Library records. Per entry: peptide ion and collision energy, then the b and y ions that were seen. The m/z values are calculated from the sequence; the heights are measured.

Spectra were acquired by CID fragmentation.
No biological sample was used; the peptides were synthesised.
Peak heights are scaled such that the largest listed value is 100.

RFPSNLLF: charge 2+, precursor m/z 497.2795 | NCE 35
166.09 (17) <y1>
279.17 (7) <y2>
304.18 (3) <b2>
358.20 (12) <b6^2>
392.25 (2) <y3>
401.23 (7) <b3>
414.74 (100) <b7^2>
488.26 (28) <b4>
690.38 (3) <y6>
715.39 (24) <b6>
828.47 (38) <b7>

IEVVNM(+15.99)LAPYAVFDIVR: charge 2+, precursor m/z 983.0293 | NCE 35
342.20 (2) <b3>
387.27 (2) <y3>
441.27 (1) <b4>
502.30 (3) <y4>
649.37 (11) <y5>
702.35 (3) <b6>
748.44 (7) <y6>
762.90 (2) <y13^2>
812.43 (3) <y14^2>
815.43 (7) <b7>
819.47 (5) <y7>
861.97 (5) <y15^2>
886.47 (21) <b8>
1079.59 (100) <y9>
1146.59 (2) <b10>
1150.63 (37) <y10>
1217.62 (3) <b11>
1263.71 (12) <y11>
1316.69 (5) <b12>
1410.74 (4) <y12>
1463.76 (1) <b13>
1524.79 (8) <y13>
1623.86 (1) <y14>
1790.94 (2) <b16>

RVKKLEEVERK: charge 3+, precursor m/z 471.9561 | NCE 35
256.18 (36) <b2>
303.21 (45) <y2>
313.23 (55) <b5^2>
377.75 (82) <b6^2>
384.27 (36) <b3>
432.26 (45) <y3>
442.27 (100) <b7^2>
451.75 (36) <y7^2>
491.81 (36) <b8^2>
512.37 (45) <b4>
515.80 (18) <y8^2>
531.32 (64) <y4>
556.33 (64) <b9^2>
579.85 (18) <y9^2>
625.45 (18) <b5>
634.38 (55) <b10^2>
660.37 (73) <y5>
789.41 (36) <y6>
902.49 (18) <y7>